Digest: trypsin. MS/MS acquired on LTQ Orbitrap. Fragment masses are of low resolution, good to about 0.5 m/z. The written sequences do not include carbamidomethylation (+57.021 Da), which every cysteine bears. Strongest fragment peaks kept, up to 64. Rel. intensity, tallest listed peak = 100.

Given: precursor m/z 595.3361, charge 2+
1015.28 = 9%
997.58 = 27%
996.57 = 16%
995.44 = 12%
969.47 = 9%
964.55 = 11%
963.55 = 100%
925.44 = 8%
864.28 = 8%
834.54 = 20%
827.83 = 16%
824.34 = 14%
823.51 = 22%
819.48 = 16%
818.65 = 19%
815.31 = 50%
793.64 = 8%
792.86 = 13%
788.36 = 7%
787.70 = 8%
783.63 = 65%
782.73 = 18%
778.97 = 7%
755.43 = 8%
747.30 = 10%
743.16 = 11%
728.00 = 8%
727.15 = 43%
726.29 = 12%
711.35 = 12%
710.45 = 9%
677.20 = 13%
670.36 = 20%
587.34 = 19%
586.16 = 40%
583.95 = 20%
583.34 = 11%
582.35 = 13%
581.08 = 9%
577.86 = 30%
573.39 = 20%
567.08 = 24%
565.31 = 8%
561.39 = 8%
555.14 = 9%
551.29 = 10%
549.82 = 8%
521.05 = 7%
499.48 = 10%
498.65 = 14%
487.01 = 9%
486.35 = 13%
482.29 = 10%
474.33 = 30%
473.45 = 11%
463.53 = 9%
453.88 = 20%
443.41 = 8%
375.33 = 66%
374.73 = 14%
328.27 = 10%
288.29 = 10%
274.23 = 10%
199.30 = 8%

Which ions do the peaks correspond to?
199.30 = a2, 288.29 = y2, 328.27 = a3, 375.33 = y3, 443.41 = b4, 474.33 = y4, 482.29 = y8 2+, 586.16 = prec-H2O 2+, 747.30 = y6, 815.31 = b7, 834.54 = y7, 963.55 = y8, 964.55 = y8 isotope, 997.58 = b9-H2O

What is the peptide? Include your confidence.
LIESCLVSIR
Confidence: 99%

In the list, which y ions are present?
y2, y3, y4, y6, y7 and y8.

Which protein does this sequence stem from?
Dynamin-related protein 5A (OsJ_19496, B9FLJ3), residues 441 to 450; number of other genes with the same peptide: 3.